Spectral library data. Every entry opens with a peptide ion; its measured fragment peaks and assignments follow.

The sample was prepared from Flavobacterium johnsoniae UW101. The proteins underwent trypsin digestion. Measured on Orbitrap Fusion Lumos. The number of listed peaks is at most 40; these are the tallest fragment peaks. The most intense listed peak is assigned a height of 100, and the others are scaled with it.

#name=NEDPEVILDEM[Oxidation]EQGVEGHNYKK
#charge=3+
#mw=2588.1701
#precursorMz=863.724
m/z	RA	label
185.164	10
199.070	16
199.107	17	int PE-CO
209.054	11
213.086	17	int DP
216.097	33	a2
226.081	32	b2-H2O
227.065	34	b2-NH3
227.101	87	int PE
229.117	15	int EV
244.092	61	b2
245.075	17	int ED
275.206	13	y2
277.083	12	int EM[Oxidation]
300.081	13
324.117	12	int EDP-H2O
325.065	14
326.170	100	int PEV
342.092	16	b3-NH3
342.128	52	int EDP
359.118	24	b3
392.111	10	int DEM[Oxidation]
411.259	15
438.268	15	y3
439.254	31	int PEVI
441.196	22	int DPEV
554.279	10
689.370	14	y5
746.390	41	y6
808.369	16	y14-CH4SO++
840.367	19	y14++
875.433	23	y7
896.907	14	y15++
1031.518	33	y9
1142.555	18	y10-NH3
1288.617	11	y11
1371.655	15	y12-CH4SO
1500.705	15	y13-CH4SO
1615.728	21	y14-CH4SO
1728.803	15	y15-CH4SO
Conf.: 99%

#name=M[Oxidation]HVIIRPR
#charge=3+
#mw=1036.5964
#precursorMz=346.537
m/z	RA	label
110.070	56	Imm-H
112.086	8	Imm-R-NH3
165.076	12
166.060	20
174.065	7
175.118	20	y1
176.081	10
185.163	20	int VI-CO
193.071	8
193.107	15
204.075	7
209.138	20	int HV-CO
213.158	7	int VI
221.102	25	b2-CH4SO
237.133	12	int HV
247.117	12
255.143	9	y2-NH3
271.180	10	y4++
272.170	38	y2
297.526	57	y7+++
300.854	24
319.530	47
320.170	6	b3-CH4SO
327.722	40	y5++
377.256	100	y6++
382.248	14
411.244	18	y3-NH3
445.785	15	y7++
450.778	14
498.337	10
499.334	8
524.327	35	y4-NH3
541.354	14	y4
597.405	7
637.411	21	y5-NH3
654.437	15	y5
664.420	10
736.478	7	y6-NH3
746.463	6
763.488	8
Conf.: 99%